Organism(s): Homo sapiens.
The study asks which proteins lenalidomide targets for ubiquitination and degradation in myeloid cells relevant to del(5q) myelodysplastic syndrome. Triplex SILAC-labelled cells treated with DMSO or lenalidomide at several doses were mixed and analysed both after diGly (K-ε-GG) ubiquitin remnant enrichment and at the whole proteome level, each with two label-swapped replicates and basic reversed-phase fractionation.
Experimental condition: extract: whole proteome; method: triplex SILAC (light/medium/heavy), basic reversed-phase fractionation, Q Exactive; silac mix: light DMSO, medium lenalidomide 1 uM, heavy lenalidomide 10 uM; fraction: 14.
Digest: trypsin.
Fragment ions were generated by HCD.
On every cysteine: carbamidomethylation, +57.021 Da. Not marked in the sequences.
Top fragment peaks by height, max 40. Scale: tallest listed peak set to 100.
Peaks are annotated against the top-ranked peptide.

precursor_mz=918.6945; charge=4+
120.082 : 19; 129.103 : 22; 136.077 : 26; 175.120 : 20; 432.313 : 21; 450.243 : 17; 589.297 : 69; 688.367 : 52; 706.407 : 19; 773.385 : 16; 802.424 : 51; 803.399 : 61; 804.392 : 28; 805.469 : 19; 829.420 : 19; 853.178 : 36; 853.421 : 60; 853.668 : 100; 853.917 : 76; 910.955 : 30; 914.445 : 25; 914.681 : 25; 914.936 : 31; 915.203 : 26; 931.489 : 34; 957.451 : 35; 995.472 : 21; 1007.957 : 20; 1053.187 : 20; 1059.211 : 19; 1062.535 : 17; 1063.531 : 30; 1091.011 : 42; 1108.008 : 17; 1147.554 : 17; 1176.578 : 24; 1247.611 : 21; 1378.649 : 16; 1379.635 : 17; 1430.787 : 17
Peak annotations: 175.120: y1, 589.297: y5, 688.367: y6, 803.399: y7, 931.489: y8, 1062.535: y9, 1176.578: y10, 1247.611: y11, 1378.649: y12, 1007.957: y17 2+, 1108.008: y19 2+, 957.451: y25 3+, 802.424: b7, 450.243: b8 2+, 829.420: b15 2+, 910.955: b16 2+, 1091.011: b19 2+, 1147.554: b20 2+, 995.472: b26 3+, 914.445: precursor-NH3 4+, 120.082: immonium F, 136.077: immonium Y
Best match: FDGRPTKPPPNSYSLYCAELMANMKDVPSTER
Confidence: high, 90%
Also possible: nothing close
Monoisotopic mass: 3670.7218 Da
Precursor error: +7.4 ppm
Backbone bonds with an ion: 15 of 31
Order not shown by the fragments: F1-K7, P9-Y13, S14-L15, C17-E19, P28-E31